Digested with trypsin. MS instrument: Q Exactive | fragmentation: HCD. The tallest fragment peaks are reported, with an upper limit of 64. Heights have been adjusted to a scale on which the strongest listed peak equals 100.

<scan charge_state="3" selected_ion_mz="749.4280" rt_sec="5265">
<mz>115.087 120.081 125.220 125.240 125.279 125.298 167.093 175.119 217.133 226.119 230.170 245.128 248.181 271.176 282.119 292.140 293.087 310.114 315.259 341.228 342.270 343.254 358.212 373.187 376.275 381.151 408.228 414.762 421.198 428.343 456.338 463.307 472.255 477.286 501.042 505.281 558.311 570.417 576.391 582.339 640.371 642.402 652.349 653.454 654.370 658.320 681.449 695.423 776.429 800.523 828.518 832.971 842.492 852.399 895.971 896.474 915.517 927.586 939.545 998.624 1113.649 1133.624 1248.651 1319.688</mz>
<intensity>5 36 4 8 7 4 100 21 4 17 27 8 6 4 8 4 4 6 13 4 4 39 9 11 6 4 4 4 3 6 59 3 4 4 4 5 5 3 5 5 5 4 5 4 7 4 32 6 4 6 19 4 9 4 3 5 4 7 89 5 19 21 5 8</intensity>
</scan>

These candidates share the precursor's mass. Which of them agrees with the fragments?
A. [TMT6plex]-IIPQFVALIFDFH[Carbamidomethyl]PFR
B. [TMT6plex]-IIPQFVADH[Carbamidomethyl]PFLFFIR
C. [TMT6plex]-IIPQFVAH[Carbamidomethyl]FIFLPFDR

B, which is [TMT6plex]-IIPQFVADH[Carbamidomethyl]PFLFFIR.

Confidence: 90%
Peak labels:
939.545,y7
456.338,b2
343.254,b1
120.081,imm F
681.449,b4
230.170,intact tag
1133.624,y8
175.119,y1
828.518,b5
1113.649,b8
226.119,int PQ
315.259,a1
373.187,int PQF
358.212,int PFL
842.492,y6
282.119,int DH[Carbamidomethyl]-CO
1319.688,y10
245.128,int PF
654.370,b9²⁺
927.586,b6
428.343,a2
800.523,a5
695.423,y5
310.114,int DH[Carbamidomethyl]
582.339,y4
998.624,b7
1248.651,y9
505.281,int PFLF
896.474,y14²⁺ isotope
652.349,int PFLFF
658.320,int PQFVAD
292.140,int H[Carbamidomethyl]P
271.176,y2-NH3
472.255,int PQFV
653.454,a4
217.133,int PF-CO
776.429,b11²⁺
381.151,int ADH[Carbamidomethyl]
832.971,b12²⁺
408.228,int FLF
895.971,y14²⁺